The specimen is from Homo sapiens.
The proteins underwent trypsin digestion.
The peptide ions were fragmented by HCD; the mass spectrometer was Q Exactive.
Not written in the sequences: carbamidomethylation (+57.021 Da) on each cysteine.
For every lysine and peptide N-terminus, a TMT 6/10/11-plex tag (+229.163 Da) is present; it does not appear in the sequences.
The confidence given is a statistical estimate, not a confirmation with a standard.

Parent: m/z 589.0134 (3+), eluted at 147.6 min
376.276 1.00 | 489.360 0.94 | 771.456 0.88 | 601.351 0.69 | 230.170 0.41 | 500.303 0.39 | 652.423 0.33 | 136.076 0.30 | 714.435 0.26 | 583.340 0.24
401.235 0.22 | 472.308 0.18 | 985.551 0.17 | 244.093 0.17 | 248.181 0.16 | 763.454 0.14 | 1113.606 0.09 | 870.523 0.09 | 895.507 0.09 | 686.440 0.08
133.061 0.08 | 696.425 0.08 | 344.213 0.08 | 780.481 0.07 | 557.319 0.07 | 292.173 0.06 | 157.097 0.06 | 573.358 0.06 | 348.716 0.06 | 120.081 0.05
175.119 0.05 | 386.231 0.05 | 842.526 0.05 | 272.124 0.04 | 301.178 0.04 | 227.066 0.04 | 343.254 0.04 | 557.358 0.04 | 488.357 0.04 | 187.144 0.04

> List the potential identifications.
NGVTLGVDQYLK (prob. 0.99)

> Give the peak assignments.
376.276 (y1); 489.360 (y2); 652.423 (y3); 780.481 (y4); 895.507 (y5); 344.213 (b1); 401.235 (b2); 500.303 (b3); 601.351 (b4); 714.435 (b5); 771.456 (b6); 870.523 (b7); 985.551 (b8); 1113.606 (b9); 763.454 (y4-NH3); 696.425 (b5-H2O); 472.308 (a3); 573.358 (a4); 686.440 (a5); 842.526 (a7); 583.340 (prec-NH3+++); 157.097 (internal-GV); 244.093 (internal-DQ); 272.124 (internal-GVD); 136.076 (Y immonium); 230.170 (whole tag)

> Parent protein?
Hemicentin-1 (HMCN1, Q96RW7), residues 466 to 477.

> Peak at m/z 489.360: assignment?
Assignment for m/z 489.360: y2, i.e. the last 2 residues (LK), charge 1+.

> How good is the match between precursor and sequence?
-0.2 ppm, based on a calculated m/z of 589.0135.

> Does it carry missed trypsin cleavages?
No missed cleavages.